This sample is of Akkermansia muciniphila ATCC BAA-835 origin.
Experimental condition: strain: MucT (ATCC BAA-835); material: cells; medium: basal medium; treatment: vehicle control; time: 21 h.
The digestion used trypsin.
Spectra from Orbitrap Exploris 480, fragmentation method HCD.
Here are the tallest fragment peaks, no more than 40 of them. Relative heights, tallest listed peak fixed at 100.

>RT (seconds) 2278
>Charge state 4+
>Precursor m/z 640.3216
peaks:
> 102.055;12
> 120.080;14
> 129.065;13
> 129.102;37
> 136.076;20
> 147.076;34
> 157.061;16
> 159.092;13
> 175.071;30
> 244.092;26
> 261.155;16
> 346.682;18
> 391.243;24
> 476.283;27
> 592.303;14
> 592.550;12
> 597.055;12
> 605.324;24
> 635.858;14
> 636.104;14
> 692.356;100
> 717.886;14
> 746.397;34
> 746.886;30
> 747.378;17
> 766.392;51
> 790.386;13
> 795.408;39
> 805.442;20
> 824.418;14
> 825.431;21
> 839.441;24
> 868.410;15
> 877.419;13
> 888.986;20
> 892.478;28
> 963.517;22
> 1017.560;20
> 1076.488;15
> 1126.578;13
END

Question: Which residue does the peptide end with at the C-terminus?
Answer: Lysine, symbol K.

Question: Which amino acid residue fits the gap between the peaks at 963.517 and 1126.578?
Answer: Difference 163.061, in line with tyrosine (Y) (residue mass 163.063).

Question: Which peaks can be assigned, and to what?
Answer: y6 = 692.356; y20^3+ = 766.392; y21^3+ = 795.408; y1-H2O = 129.102; a2 = 147.076; b2 = 175.071; y8 = 892.478; y4 = 476.283; b3-H2O = 244.092; y5 = 605.324; y9 = 963.517; imm(Y) = 136.076; y7 = 805.442; y6^2+ = 346.682; b2-H2O = 157.061; y2 = 261.155; b10 = 1076.488; b16-H2O^2+ = 868.410; y22^3+ = 824.418; b16^2+ = 877.419; y10 = 1126.578; imm(E) = 102.055

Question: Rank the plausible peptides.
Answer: SSSPAMRDMLKDLYASISESKNK
Match confidence: very high

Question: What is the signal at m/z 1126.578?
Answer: That peak, m/z 1126.578, is y10: the last 10 residues (YASISESKNK), charge 1+.